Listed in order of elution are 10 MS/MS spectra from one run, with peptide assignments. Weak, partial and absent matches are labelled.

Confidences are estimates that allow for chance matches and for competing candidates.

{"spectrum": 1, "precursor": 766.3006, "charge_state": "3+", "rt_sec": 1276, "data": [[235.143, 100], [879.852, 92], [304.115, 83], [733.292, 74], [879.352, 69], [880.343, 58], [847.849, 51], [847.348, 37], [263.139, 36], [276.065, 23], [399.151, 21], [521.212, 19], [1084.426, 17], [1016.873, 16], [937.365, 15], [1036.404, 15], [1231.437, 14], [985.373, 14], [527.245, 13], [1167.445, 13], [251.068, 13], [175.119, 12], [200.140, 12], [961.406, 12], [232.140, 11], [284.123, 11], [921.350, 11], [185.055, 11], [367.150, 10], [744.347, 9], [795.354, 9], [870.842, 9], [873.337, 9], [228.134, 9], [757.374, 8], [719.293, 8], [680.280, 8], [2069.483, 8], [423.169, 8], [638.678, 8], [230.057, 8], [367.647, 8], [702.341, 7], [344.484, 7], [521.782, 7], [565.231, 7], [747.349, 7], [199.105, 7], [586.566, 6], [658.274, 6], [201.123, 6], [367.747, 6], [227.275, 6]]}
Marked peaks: 175.12 = y1+ +R | 232.14 = y2+ +G | 521.21 = y4+ +C(cam)E | 733.29 = y6+ +PD | 367.15 = y6++ | 921.35 = y8+ +GM | 1084.43 = y9+ +Y | 1231.44 = y10+ +M(ox) | 680.28 = y11++ +K | 879.35 = y15++ | 1016.87 = y17++ +C(cam)D | 263.14 = b2+ +YV | 423.17 = b3+ +C(cam) | 847.35 = y15-CH4SO++ | 870.84 = y15-NH3++ | 235.14 = a2+ | 284.12 = internal PGE | 399.15 = internal DPGE | 527.25 = internal PGEDK | 847.85 = y15-CH4SO++ iso1 | 879.85 = y15++ iso1
Proposed sequence: YVC(cam)DPGEDKM(ox)YGMPDC(cam)EGR via the M+2 peak
Conf.: moderate
Close rivals: YVC(cam)DPGEDKMYGM(ox)PDC(cam)EGR via the M+2 peak (very low)
The peaks do not settle the modification site.

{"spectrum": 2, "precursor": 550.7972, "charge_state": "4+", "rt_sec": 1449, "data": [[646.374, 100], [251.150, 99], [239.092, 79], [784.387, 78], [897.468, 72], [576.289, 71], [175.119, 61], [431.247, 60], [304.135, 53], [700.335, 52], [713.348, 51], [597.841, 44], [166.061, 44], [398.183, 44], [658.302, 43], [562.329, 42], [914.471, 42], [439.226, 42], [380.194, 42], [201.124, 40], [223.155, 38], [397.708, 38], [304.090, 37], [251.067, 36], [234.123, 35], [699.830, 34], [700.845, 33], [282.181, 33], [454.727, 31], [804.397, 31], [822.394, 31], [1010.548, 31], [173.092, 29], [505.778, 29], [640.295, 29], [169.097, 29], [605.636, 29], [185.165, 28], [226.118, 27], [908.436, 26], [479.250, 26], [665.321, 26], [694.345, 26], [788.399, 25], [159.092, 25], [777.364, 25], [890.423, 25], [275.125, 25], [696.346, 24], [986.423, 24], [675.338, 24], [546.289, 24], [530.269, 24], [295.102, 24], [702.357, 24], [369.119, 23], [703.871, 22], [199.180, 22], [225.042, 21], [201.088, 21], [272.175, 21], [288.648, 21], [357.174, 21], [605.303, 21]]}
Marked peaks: 175.12 = y1+ +R | 439.23 = y3+ +YT | 576.29 = y4+ +H | 288.65 = y4++ | 713.35 = y5+ +H | 357.17 = y5++ | 784.39 = y6+ +A | 897.47 = y7+ +I | 1010.55 = y8+ +L | 505.78 = y8++ | 562.33 = y9++ +L | 597.84 = y10++ +A | 646.37 = y11++ +P | 431.25 = y11+++ | 703.87 = y12++ +D | 251.15 = b2+ +IH | 380.19 = b3+ +E | 665.32 = b6+ +VAD | 908.44 = b8+ +KD | 454.73 = b8++ | 890.42 = b8-H2O+ | 530.27 = b10-NH3++ | 223.16 = a2+ | 546.29 = precursor-NH3++++ | 169.10 = internal PA | 275.13 = internal HH | 282.18 = internal PAL
Proposed sequence: IHEVADKDPALLIAHHYTR via the M+1 peak
Conf.: very high
PTMs: none
Chemical formula: C99H155N29O28
Bonds covered: 14 of 18
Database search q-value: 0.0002
Order not shown by the fragments: I1-H2, V4-D6, Y17-T18

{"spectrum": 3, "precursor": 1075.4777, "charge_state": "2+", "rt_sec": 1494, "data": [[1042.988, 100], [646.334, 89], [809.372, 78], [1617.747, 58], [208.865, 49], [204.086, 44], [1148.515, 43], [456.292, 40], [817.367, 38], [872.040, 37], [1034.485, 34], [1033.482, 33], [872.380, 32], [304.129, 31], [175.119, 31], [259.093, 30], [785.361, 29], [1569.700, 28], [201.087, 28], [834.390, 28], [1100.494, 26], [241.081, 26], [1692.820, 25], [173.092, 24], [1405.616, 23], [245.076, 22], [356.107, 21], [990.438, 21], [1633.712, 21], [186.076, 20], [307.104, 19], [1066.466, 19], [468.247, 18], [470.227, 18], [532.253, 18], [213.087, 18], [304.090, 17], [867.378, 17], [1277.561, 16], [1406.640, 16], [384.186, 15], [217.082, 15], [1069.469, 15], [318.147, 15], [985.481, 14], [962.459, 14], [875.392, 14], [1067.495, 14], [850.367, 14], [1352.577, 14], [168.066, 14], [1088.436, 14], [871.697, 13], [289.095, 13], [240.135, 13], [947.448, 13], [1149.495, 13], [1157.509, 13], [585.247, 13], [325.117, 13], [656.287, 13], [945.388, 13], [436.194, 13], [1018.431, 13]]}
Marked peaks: 175.12 = y1+ +R | 436.19 = y3+ +TC(cam) | 646.33 = y5+ +PL | 834.39 = y7+ +GM | 962.46 = y8+ +Q | 1033.48 = y9+ +A | 1148.52 = y10+ +D | 1617.75 = y14+ | 809.37 = y14++ | 1018.43 = y18++ | 318.15 = b3+ +LGM(ox) | 532.25 = b5+ +VD | 817.37 = y7-NH3+ | 468.25 = b5-CH4SO+ | 1042.99 = precursor-CH4SO++ | 1066.47 = precursor-NH3++ | 470.23 = internal PDEK | 585.25 = internal PDEKD | 656.29 = internal PDEKDA | 1034.49 = y9+ iso1
Proposed sequence: LGM(ox)VDPDEKDAQGMPLTC(cam)R via the M+1 peak
Conf.: moderate

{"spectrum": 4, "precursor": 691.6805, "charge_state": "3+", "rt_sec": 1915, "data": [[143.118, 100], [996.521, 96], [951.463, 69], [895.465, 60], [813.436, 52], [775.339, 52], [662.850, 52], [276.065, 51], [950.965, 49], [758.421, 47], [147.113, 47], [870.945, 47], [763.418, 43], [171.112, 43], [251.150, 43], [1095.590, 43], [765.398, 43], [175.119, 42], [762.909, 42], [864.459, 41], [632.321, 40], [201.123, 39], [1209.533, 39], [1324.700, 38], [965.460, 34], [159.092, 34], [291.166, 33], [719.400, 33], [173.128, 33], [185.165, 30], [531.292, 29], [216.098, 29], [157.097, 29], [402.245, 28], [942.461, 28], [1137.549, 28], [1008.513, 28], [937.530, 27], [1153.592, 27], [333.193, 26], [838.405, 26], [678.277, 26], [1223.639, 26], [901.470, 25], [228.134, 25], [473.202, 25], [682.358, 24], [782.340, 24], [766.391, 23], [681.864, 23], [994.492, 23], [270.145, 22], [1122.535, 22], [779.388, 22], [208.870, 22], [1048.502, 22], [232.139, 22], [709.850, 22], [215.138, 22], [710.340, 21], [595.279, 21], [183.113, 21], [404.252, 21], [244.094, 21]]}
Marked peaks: 175.12 = y1+ +R | 232.14 = y2+ +G | 402.25 = y4+ +AV | 531.29 = y5+ +E | 758.42 = y7+ +NI | 895.47 = y8+ +H | 996.52 = y9+ +T | 1095.59 = y10+ +V | 1223.64 = y11+ +Q | 1324.70 = y12+ +T | 662.85 = y12++ | 719.40 = y13++ +L | 762.91 = y14++ +S | 813.44 = y15++ +T | 870.95 = y16++ +D | 950.97 = y17++ +C(cam) | 171.11 = b2+ +AV | 942.46 = y17-NH3++ | 143.12 = a2+ | 228.13 = internal AVG | 951.46 = y17++ iso1
Proposed sequence: AVC(cam)DTSLTQVTHNIEAVGR via the M+2 peak
Conf.: very high
PTMs: carbamidomethylation on C3
Chemical formula: C85H143N27O31S
Bonds covered: 15 of 18
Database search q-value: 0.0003
Order not shown by the fragments: A1-V2, N13-I14, A16-V17

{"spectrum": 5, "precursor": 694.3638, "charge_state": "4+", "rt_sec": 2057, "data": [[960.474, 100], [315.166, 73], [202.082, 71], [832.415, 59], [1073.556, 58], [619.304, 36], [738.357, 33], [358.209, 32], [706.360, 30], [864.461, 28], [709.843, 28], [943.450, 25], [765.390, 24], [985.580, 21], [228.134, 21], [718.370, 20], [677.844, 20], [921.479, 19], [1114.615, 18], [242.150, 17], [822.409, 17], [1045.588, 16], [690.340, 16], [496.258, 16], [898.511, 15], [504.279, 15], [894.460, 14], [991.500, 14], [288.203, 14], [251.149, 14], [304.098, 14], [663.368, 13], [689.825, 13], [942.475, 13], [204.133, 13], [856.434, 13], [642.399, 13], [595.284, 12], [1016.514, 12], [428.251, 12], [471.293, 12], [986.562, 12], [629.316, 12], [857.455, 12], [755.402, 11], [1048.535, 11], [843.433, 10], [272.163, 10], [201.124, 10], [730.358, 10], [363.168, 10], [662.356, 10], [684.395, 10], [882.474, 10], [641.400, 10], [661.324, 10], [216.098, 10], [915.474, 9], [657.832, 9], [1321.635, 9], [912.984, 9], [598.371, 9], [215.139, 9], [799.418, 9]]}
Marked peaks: 204.13 = y2+ +GK | 894.46 = y8+ | 991.50 = y9+ +P | 496.26 = y9++ | 1048.54 = y10+ +G | 228.13 = b2+ +VQ | 882.47 = b9+ | 663.37 = b13++ | 864.46 = b9-H2O+
Proposed sequence: VQVKPSGDASKVEIDGLGPDDTFLVGK via the M+3 peak
Conf.: high
PTMs: none
Chemical formula: C122H199N31O42
Bonds covered: 7 of 26
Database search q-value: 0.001
Order not shown by the fragments: V1-Q2, V3-A9, S10-E13, I14-L17, D20-V25, G26-K27

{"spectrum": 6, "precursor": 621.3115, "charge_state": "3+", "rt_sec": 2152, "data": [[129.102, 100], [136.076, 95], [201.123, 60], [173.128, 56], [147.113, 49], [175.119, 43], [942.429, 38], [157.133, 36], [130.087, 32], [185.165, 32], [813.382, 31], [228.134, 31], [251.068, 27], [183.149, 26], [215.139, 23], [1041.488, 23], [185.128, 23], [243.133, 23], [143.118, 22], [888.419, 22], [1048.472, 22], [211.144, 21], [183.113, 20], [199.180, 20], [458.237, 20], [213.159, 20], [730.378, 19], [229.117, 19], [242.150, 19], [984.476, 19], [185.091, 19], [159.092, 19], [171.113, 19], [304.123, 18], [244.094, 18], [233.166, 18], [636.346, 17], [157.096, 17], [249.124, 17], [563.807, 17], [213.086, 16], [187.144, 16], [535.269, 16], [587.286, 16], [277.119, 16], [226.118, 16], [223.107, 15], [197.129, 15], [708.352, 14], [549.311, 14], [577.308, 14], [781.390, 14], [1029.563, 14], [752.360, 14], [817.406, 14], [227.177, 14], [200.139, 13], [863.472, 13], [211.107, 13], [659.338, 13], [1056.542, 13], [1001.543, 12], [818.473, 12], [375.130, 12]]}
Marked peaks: 147.11 = y1+ +K | 659.34 = y5+ | 730.38 = y6+ +A | 1048.47 = y10+ | 213.16 = b2+ +IV | 587.29 = b5+ +NEM | 129.10 = y1-H2O+ | 130.09 = y1-NH3+ | 984.48 = y10-CH4SO+ | 185.17 = a2+ | 136.08 = imm. Y
Proposed sequence: IVNEMIIGGGM(ox)AYTFTK via the M+1 peak
Conf.: moderate

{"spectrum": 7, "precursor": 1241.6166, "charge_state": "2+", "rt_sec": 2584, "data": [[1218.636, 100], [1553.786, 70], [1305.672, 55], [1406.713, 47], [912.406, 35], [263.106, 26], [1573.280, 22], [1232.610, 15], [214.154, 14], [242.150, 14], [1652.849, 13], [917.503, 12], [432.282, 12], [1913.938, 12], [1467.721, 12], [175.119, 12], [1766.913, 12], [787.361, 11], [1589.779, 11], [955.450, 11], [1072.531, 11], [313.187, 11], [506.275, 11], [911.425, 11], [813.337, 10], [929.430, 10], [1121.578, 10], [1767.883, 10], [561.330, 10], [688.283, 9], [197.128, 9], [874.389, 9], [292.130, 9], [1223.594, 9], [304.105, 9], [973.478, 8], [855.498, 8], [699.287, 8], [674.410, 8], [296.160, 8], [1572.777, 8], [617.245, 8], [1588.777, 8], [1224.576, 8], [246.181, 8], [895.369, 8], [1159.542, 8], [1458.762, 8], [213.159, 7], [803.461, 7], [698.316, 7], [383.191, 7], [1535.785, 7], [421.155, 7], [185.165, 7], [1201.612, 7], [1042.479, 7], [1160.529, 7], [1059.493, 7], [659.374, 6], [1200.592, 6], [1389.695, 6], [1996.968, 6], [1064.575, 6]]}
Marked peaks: no assignments
Proposed sequence: unknown

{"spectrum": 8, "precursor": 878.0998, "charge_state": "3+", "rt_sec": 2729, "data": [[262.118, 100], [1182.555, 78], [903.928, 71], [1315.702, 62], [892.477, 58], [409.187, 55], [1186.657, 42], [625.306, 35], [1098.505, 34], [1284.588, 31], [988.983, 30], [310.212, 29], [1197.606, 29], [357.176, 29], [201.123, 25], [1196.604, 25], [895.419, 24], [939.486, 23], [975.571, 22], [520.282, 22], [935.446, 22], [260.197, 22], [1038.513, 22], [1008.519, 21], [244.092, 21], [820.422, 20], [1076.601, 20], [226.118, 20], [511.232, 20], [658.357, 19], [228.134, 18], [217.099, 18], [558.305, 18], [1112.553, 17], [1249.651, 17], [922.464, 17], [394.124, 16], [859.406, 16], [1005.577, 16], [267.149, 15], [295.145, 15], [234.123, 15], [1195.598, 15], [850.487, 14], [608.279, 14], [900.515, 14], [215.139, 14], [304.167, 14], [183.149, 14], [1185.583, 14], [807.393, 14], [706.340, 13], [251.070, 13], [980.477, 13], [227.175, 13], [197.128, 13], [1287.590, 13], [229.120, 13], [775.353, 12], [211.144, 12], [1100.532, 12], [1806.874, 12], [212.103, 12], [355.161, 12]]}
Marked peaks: 260.20 = y2+ +IK | 520.28 = y4+ +ME | 706.34 = y6+ +AD | 807.39 = y7+ +T | 1182.56 = y10+ +PFM | 1806.87 = y16+ | 903.93 = y16++ | 988.98 = y18++ +GL | 1038.51 = y19++ +V | 1185.58 = y21++ +FF | 262.12 = b2+ +FN | 409.19 = b3+ +F | 895.42 = y16-NH3++ | 980.48 = y18-NH3++ | 234.12 = a2+ | 304.17 = internal FVG | 625.31 = internal PNGNNK
Proposed sequence: FNFFVGLPNGNNKPFMTADMEIK via the M+1 peak
Conf.: very high
PTMs: none
Chemical formula: C121H179N29O33S2
Bonds covered: 10 of 22
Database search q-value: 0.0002
Order not shown by the fragments: F1-N2, G6-L7, P8-K13, P14-M16, A18-D19, M20-E21, I22-K23

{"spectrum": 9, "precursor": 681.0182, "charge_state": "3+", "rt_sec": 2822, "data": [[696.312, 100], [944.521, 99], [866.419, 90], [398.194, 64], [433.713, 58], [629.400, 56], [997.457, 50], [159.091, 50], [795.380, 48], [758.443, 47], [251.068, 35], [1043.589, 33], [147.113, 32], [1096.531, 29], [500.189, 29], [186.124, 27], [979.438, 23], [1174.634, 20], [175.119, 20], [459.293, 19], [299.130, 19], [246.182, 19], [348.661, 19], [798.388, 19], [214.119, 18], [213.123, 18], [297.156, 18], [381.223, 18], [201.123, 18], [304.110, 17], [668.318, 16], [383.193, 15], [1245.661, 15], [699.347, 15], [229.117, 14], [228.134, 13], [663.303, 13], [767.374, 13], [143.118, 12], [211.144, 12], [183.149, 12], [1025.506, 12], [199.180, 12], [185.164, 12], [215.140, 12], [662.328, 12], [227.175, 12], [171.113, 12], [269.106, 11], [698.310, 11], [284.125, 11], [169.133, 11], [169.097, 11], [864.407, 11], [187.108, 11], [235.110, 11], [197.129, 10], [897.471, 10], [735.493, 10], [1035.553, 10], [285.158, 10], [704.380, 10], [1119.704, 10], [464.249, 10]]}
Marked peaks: 147.11 = y1+ +K | 246.18 = y2+ +V | 459.29 = y4+ +NV | 629.40 = y6+ +GL | 758.44 = y7+ +E | 944.52 = y8+ +W | 1043.59 = y9+ +V | 1174.63 = y10+ +M | 1245.66 = y11+ +A | 269.11 = b2+ +HM | 500.19 = b5+ +SSG | 299.13 = b6++ +P | 696.31 = b7+ +V | 348.66 = b7++ | 795.38 = b8+ +V | 398.19 = b8++ | 866.42 = b9+ +A | 433.71 = b9++ | 997.46 = b10+ +M | 1096.53 = b11+ +V | 464.25 = y8-NH3++ | 979.44 = b10-H2O+ | 668.32 = a7+ | 143.12 = internal VA-CO | 169.13 = internal PV-CO | 171.11 = internal VA | 186.12 = internal NV-CO | 197.13 = internal PV | 214.12 = internal NV | 228.13 = internal LN | 285.16 = internal GLN | 159.09 = imm. W
Proposed sequence: HMSSGPVVAMVWEGLNVVK via the M+1 peak
Conf.: very high
PTMs: none
Chemical formula: C91H146N24O25S2
Bonds covered: 13 of 18
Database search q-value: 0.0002
Order not shown by the fragments: H1-M2, S3-G5, G14-L15, N16-V17

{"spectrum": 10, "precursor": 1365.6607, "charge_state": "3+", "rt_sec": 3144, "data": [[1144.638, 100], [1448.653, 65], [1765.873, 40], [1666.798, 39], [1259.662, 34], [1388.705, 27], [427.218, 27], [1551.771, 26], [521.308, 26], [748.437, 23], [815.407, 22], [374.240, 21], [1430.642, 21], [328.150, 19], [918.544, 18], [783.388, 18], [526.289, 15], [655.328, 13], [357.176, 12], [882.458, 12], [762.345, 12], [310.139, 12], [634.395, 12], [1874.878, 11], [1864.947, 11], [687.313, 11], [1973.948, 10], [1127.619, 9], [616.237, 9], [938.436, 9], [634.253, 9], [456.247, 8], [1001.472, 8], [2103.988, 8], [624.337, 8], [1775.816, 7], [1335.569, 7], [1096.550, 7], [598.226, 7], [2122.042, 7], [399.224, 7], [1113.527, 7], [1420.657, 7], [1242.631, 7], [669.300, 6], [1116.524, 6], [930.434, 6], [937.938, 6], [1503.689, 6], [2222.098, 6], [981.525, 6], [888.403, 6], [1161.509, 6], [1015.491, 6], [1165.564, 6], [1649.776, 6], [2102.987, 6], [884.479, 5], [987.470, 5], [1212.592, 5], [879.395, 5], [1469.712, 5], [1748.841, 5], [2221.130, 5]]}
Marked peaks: no assignments
Proposed sequence: unknown

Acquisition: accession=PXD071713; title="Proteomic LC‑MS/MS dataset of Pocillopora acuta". In terms of species, the sample is from Pocillopora acuta. The study asks which coral proteins change at the onset of metamorphosis, from swimming planula to the metamorphosis-committed settler (stage 4). Pools of larvae from distinct brooding Pocillopora acuta parent colonies were sampled at both stages to consider maternal carry-over effects. Sample conditions: material: whole larvae (pool of 10); time: stage 4 settler. Digestion: trypsin. The fragmentation method was HCD, and the measurements were made on Q Exactive HF.